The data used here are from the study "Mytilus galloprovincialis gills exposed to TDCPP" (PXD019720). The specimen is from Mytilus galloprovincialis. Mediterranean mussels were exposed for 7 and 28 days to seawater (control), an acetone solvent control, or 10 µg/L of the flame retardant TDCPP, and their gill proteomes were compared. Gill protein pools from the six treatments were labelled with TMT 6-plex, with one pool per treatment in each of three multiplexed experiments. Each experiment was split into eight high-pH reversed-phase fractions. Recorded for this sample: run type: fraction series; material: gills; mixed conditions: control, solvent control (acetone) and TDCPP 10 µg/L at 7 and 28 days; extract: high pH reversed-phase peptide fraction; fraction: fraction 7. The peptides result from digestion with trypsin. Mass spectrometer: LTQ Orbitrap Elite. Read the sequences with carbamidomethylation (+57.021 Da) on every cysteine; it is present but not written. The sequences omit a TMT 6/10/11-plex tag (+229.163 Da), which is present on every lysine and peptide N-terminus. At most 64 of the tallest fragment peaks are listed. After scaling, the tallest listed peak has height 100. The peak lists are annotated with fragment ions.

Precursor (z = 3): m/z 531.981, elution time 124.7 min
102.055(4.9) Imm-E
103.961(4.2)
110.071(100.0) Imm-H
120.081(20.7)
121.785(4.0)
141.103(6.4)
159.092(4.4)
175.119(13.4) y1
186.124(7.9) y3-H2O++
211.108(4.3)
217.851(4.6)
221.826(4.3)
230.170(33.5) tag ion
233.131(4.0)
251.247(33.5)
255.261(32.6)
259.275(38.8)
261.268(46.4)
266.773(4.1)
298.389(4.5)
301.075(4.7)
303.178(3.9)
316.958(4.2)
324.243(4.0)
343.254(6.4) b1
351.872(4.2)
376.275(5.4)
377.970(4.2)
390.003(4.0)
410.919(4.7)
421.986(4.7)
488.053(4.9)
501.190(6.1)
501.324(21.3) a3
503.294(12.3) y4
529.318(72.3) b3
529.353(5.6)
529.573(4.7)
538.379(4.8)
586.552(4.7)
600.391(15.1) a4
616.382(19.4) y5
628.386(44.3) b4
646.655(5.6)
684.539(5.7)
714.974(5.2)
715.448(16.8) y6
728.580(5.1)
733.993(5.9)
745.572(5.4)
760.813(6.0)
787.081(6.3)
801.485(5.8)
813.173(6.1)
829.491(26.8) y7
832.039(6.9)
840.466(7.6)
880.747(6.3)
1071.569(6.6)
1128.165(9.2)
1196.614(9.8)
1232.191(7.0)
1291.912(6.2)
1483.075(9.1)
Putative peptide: LGEVHNVLNTLR
Est. probability: 99%
Elemental formula: C67[13C]4H121N20[15N]O20
Calculated mass: 1592.9201 Da
Matched intensity: 49%
Cleavages seen: 8 of 11
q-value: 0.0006
Organism: Mytilus galloprovincialis
Measured neutral mass: 1592.921 Da